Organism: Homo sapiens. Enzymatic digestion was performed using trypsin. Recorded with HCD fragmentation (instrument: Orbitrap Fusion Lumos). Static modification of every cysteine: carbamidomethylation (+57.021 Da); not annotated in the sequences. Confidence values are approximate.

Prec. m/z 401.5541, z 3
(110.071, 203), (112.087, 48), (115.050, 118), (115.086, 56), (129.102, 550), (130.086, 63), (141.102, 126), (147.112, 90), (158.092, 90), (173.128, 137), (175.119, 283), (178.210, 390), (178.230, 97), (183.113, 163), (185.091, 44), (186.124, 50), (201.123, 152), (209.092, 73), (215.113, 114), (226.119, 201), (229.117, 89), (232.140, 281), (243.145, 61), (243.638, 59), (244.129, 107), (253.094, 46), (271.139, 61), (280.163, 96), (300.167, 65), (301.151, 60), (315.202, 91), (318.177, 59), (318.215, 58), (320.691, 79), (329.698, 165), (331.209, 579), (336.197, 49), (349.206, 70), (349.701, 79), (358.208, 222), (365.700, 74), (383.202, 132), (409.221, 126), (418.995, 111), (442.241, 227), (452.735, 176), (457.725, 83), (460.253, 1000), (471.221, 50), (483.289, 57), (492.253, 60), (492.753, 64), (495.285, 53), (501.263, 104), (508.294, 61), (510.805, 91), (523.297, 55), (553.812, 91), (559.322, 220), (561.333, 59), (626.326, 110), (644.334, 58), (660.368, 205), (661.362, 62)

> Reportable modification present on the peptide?
Affirmative: a diglycine remnant of ubiquitin on K4.

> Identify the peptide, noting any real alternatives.
DKGK[GG]TVEVGR - 0.95

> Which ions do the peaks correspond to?
immonium R-NH3 112.087
y1-NH3 158.092
int(TV-CO) 173.128
y1 175.119
int(TV-H2O) 183.113
int(KG) 186.124
int(TV) 201.123
y2-NH3 215.113
b2-H2O 226.119
int(VE) 229.117
y2 232.140
b2 244.129
y5^2+ 280.163
int(GK[GG]) 300.167
b3 301.151
y3 331.209
y4-H2O 442.241
y4 460.253
y5 559.322
b5-H2O 626.326
b5 644.334
y6 660.368

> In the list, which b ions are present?
b2, b3 and b5.

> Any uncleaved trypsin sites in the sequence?
Yes, 1; the enzyme did not cut after K2.

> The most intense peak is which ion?
The annotation at m/z 460.253 is y4, which stands for the last 4 residues (EVGR), charge 1+.